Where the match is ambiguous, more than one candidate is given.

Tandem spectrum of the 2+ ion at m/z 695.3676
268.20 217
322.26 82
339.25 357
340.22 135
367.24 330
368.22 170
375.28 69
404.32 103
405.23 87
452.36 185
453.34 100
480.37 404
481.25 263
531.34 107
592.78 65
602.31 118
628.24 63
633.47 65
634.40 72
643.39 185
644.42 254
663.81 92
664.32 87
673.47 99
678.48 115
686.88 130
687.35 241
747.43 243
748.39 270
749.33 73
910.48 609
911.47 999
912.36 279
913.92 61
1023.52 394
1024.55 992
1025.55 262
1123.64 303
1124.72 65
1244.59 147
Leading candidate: GPLVIYNNDSGIK, firm
PTMs: none; Monoisotopic mass: 1388.7300 Da; Error: -6.7 ppm; Intensity explained: 37%; Source protein: Large ribosomal subunit protein uL4 C-terminal domain-containing protein (AB1Y20_014226, A0AB34IED7); Position in protein: 203-215; Protein's organism: Prymnesium parvum; Observed mass: 1388.721 Da
Marked peaks: 268.20: b3; 339.25: a4; 367.24: b4; 404.32: y4; 452.36: a5; 480.37: b5; 633.47: y6; 643.39: b6; 687.35: precursor-NH3(2+); 747.43: y7; 910.48: y8; 1023.52: y9

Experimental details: organism=Prymnesium parvum. Recorded for this sample: strain: 12B1; material: lyophilized cell pellet; extract: tryptic peptides (urea/SDS lysate). Digestion: trypsin. Spectra from Orbitrap Fusion, fragmentation method CID. The fragment scans are low resolution (about ±0.5 m/z).